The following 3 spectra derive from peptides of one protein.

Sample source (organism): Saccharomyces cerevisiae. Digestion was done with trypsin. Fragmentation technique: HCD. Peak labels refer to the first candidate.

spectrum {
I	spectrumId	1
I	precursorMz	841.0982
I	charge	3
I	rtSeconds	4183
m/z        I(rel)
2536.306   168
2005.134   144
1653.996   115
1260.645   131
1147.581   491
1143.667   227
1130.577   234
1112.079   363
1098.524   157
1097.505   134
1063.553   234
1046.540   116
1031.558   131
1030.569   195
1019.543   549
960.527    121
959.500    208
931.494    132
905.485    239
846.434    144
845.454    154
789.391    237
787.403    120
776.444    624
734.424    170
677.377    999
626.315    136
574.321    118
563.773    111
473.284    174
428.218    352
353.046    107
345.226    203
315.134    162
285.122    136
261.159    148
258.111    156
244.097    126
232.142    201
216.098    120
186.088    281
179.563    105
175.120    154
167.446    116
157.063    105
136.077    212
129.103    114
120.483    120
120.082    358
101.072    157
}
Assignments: 101.072 imm. Q, 120.082 imm. F, 136.077 imm. Y, 175.120 y1, 216.098 NT internal, 232.142 y2, 258.111 EQ internal, 315.134 GEQ internal, 345.226 y3, 428.218 b4, 473.284 y4, 626.315 b6, 677.377 y6, 776.444 y7, 789.391 b7, 905.485 y8, 931.494 a9, 959.500 b9, 1019.543 y9, 1130.577 y10-NH3, 1147.581 y10, 1260.645 y11
Candidate sequences:
- IGEQPTYGISNTLQNEVGFQLGR - very strong

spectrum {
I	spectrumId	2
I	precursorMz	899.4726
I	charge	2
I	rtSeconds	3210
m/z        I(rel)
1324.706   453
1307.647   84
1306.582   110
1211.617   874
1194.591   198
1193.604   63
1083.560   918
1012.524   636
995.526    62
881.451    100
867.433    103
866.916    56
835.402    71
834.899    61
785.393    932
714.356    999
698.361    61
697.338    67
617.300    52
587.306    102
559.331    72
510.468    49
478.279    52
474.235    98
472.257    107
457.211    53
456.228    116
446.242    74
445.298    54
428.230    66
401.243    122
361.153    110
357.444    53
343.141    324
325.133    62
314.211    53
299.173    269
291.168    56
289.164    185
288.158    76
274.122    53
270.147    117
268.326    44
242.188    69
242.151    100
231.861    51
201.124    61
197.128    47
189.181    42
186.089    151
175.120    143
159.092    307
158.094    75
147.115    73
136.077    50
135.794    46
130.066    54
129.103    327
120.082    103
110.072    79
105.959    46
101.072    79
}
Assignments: 101.072 imm. Q, 158.094 y1-NH3, 159.092 imm. W, 175.120 y1, 186.089 AN internal, 201.124 SL internal, 242.151 LQ internal, 270.147 SSL-H2O internal, 274.122 b2, 288.158 SSL internal, 289.164 y2, 299.173 ANI internal, 314.211 SLL internal, 343.141 b3-H2O, 361.153 b3, 401.243 SSLL internal, 446.242 a4, 456.228 b4-H2O, 474.235 b4, 617.300 y5, 697.338 y6-NH3, 698.361 b6-NH3, 714.356 y6, 785.393 y7, 881.451 y8-NH3, 995.526 b9-H2O, 1012.524 y9, 1083.560 y10, 1193.604 y11-H2O, 1194.591 y11-NH3, 1211.617 y11, 1324.706 y12
Candidate sequences:
- WSSLLQANIAPQAENR - very strong

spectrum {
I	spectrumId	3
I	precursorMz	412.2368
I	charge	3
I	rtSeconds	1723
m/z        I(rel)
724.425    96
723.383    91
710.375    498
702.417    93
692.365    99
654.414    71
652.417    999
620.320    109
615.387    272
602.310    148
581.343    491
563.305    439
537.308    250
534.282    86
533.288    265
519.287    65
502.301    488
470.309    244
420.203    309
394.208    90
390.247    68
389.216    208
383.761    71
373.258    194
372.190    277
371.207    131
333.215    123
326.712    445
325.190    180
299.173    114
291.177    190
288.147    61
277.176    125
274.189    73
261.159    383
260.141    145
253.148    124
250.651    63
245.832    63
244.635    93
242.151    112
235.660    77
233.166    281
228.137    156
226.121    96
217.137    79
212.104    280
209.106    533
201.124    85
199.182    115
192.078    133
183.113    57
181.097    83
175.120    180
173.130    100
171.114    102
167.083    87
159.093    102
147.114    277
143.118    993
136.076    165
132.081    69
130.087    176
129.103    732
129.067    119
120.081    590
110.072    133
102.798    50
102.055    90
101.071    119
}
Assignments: 101.071 imm. Q, 110.072 imm. H, 129.103 y1-H2O, 130.087 y1-NH3, 147.114 y1, 209.106 b2, 261.159 y2, 288.147 b3-H2O, 325.190 PNL internal, 371.207 y3-H2O, 372.190 y3-NH3, 389.216 y3, 420.203 b4, 502.301 y4, 533.288 b5, 602.310 b6-H2O, 615.387 y5, 620.320 b6, 702.417 y6
Candidate sequences:
- AHPNLSLLQNK - very strong

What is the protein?
Mitochondrial translation optimization protein 1 (MTO1, P53070).

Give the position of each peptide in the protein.
AHPNLSLLQNK (147-157), IGEQPTYGISNTLQNEVGFQLGR (213-235), WSSLLQANIAPQAENR (531-546).

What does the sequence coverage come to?
7% of the protein: 50 of 669 residues.